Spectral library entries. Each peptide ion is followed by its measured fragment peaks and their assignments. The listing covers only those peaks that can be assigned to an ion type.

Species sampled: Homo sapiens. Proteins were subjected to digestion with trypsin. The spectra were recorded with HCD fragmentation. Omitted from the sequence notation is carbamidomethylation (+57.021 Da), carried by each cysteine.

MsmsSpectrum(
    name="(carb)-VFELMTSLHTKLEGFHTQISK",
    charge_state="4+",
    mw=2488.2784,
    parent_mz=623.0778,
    m_z=[1388.758, 1287.695, 1159.602, 1046.524, 1036.051, 979.510, 917.480, 913.990, 863.466, 763.407, 694.879, 653.345, 609.663, 576.337, 419.191, 390.201, 347.228, 290.150, 277.118, 249.123, 245.129, 243.134, 234.145, 217.137, 215.139, 147.113, 143.081, 129.102, 120.081],
    y=[14, 13, 12, 12, 19, 30, 22, 41, 29, 24, 12, 14, 14, 21, 15, 16, 12, 33, 63, 49, 17, 16, 19, 16, 30, 21, 36, 27, 100],
    ann=["y12", "y11", "y10", "y9", "y18++", "y17++", "y8", "y16++", "y15++", "y13++", "y12++", "y17+++", "y16+++", "y5", "b3", "int FEL", "y3", "b2", "int FE", "int FE-CO", "int LM", "int EL", "y2", "int LM-CO", "int EL-CO", "y1", "b1", "y1-H2O", "imm. F"]
)
Certainty: high, 99%

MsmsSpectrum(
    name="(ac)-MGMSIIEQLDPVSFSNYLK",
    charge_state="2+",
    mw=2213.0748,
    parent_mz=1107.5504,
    m_z=[1652.844, 1169.584, 1054.553, 858.438, 624.335, 544.229, 431.141, 365.144, 362.121, 344.110, 277.153, 260.197, 249.160, 231.080, 213.070, 136.076],
    y=[19, 83, 100, 57, 24, 60, 61, 12, 15, 21, 13, 11, 9, 8, 59, 23],
    ann=["y14", "y10", "y9", "y7", "y5", "b5-H2O", "b4-H2O", "int SNY", "b3", "b3-H2O", "int YL", "y2", "int YL-CO", "b2", "b2-H2O", "imm. Y"]
)
Certainty: high, 99%

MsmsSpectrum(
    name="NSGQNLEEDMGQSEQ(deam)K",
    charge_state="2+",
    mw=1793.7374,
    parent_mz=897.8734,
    m_z=[1408.591, 1294.545, 1181.467, 1164.444, 1163.460, 1052.422, 1034.410, 923.371, 889.373, 808.354, 726.305, 677.307, 614.290, 597.264, 501.206, 492.229, 484.178, 405.197, 387.159, 276.155, 258.144, 202.082, 186.087, 174.088, 147.113],
    y=[47, 40, 100, 9, 22, 51, 17, 37, 8, 39, 5, 40, 17, 22, 6, 28, 21, 7, 6, 9, 6, 34, 7, 5, 7],
    ann=["y12", "y11", "y10", "y10-NH3", "y10-H2O", "y9", "y9-H2O", "y8", "precursor-NH3++", "y7", "b7-NH3", "y6", "b6", "b6-NH3", "b5", "y4", "b5-NH3", "y3", "b4", "y2", "y2-H2O", "b2", "int GQ", "a2", "y1"]
)
Certainty: high, 99%

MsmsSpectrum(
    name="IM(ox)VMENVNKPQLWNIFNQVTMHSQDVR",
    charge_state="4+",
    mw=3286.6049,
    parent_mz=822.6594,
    m_z=[1461.701, 1314.633, 1200.584, 1107.047, 1072.518, 1010.171, 1009.839, 978.494, 976.816, 973.447, 937.940, 872.396, 741.365, 731.848, 731.347, 604.302, 371.184, 360.194, 339.202, 274.187, 261.126, 243.145, 226.118],
    y=[15, 19, 9, 26, 18, 31, 14, 11, 11, 43, 9, 13, 27, 10, 8, 21, 8, 31, 10, 100, 59, 12, 19],
    ann=["y12", "y11", "y10", "y18++", "y9", "y25+++ 13C", "y25+++", "b16-H2O++", "y24+++", "y8", "y15++", "y7", "y6", "y12++ 13C", "y12++", "y5", "y6++", "b3", "int PQL", "y2", "b2", "int NK", "int PQ"]
)
Certainty: high, 99%